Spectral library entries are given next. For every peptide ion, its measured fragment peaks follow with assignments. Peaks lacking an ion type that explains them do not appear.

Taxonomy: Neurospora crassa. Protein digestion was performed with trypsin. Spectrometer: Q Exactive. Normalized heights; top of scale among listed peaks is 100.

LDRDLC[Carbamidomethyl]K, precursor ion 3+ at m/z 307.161
129.103 <100> "y_1-H2O"
130.087 <36> "y_1-NH3"
133.044 <25> "C(cam) immonium"
147.113 <33> "y_1"
201.124 <4> "a_2"
346.182 <16> "y_5^2"
357.226 <4> "a_3"
385.220 <3> "b_3"
387.163 <66> "internal-DRD"
403.696 <26> "y_6^2"
472.254 <19> "a_4"
500.248 <37> "b_4"
535.254 <3> "y_4"
545.251 <3> "internal-RDLC[Carbamidomethyl]"
How sure: high, 99%